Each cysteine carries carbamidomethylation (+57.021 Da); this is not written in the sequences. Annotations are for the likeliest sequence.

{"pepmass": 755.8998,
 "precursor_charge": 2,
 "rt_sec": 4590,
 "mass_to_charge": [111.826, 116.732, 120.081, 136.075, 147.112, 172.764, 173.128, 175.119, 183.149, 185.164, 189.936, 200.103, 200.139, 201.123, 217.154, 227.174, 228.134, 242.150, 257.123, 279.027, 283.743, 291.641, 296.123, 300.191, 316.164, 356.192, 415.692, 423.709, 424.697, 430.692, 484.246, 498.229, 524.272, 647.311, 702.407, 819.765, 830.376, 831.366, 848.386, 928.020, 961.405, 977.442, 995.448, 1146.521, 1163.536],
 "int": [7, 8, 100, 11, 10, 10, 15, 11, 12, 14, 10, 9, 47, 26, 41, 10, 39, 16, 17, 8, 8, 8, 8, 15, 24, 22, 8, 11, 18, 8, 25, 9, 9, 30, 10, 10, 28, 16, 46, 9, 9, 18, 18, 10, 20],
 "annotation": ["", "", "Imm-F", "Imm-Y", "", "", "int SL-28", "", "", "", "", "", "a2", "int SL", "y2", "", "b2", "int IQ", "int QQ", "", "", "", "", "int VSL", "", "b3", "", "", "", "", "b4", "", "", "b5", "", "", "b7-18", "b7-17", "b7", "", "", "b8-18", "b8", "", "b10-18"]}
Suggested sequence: NIQQYNSFVSLVV, very strong, 99%
Modifications: none
Calculated monoisotopic mass: 1509.7827 Da
Mass error: +1.5 ppm
Cleavages seen: 7 of 12
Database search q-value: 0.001
From protein: cAMP-dependent protein kinase type I-alpha regulatory subunit-like (LOC116297258, A0A6P8I9I1)
Residues: 366-378
Precursor neutral mass: 1509.785 Da

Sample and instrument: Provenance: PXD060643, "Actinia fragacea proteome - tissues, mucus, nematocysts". Species: Actinia fragacea. Sample conditions: material: nematocysts; extract: SDT buffer protein extract, trypsin digest. Digest: trypsin. For these measurements the instrument was Q Exactive HF.